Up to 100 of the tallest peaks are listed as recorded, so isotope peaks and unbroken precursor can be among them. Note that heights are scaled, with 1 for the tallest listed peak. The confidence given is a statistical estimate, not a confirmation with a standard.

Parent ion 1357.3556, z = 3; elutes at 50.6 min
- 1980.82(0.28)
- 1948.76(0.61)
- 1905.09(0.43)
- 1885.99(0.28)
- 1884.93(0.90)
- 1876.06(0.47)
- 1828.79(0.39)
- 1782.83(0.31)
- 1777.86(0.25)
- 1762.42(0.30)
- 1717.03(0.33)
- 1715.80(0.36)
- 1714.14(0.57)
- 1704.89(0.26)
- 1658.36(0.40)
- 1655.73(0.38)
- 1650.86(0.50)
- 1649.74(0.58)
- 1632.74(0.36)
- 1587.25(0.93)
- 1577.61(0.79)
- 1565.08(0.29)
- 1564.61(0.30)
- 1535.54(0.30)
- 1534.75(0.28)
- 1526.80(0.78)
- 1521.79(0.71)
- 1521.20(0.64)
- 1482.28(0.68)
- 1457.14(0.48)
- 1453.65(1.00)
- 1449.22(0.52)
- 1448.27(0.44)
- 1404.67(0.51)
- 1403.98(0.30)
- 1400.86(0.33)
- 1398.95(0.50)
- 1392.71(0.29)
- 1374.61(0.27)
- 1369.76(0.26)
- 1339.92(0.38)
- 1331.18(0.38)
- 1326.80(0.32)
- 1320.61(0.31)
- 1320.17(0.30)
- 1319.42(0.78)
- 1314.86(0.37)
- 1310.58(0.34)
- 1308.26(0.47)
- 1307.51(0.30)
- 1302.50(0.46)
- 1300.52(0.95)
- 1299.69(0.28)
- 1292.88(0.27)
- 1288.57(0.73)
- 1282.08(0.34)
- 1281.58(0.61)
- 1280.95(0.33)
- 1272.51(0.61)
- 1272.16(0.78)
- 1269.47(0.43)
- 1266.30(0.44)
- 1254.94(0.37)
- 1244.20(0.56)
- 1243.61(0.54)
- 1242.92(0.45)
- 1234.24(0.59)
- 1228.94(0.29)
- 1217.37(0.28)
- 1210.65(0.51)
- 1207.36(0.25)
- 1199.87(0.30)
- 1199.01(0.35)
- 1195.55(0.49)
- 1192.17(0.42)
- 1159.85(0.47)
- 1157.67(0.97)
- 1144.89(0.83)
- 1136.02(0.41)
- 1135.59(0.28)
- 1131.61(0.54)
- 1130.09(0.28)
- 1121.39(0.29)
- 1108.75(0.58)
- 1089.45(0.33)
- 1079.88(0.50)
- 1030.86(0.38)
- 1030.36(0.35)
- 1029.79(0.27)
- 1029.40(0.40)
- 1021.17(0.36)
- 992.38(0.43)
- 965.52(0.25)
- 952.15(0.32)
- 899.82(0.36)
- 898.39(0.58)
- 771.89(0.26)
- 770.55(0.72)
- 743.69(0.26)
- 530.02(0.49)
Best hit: EQQLQQSQHPQVSQQQQQQ[Deamidated]QQQQIQMQQLLLQR, less likely, 20%; EQQLQQSQHPQVSQQQQQQQQ[Deamidated]QQIQMQQLLLQR, less likely, 10%; EQQLQQSQHPQVSQQQQ[Deamidated]QQQQQQIQMQQLLLQR, less likely, 10%; EQQLQQSQHPQVSQQQQQ[Deamidated]QQQQQIQMQQLLLQR, less likely, 10%
Precursor neutral mass: 4069.045 Da
Matched peaks under the best match: 770.55 (y_6) | 898.39 (y_7) | 1029.40 (y_8) | 1157.67 (y_9) | 1398.95 (y_11) | 1526.80 (y_12) | 1782.83 (y_14) | 1320.17 (y_21++) | 1369.76 (y_22++) | 1482.28 (y_24++) | 1658.36 (y_27++) | 1228.94 (y_30+++) | 952.15 (b_16++) | 1079.88 (b_18++) | 1144.89 (b_19++) | 1272.51 (b_21++) | 1400.86 (b_23++) | 1457.14 (b_24++) | 1521.20 (b_25++) | 1948.76 (b_32++) | 1135.59 (b_19-H2O++) | 1777.86 (y_29-NH3++ or y_29-H2O++)

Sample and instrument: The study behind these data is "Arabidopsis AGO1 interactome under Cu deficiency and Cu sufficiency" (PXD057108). This sample is of Arabidopsis thaliana origin. Sample conditions: strain: Col-0; material: seedlings; time: 12 days growth; extract: Strep-Tactin affinity purification of TST-AGO1 complexes. Protease used: trypsin. The instrument in this experiment was Orbitrap Fusion; ions were fragmented by CID. Low-resolution MS/MS; allow 0.5 m/z on fragment masses.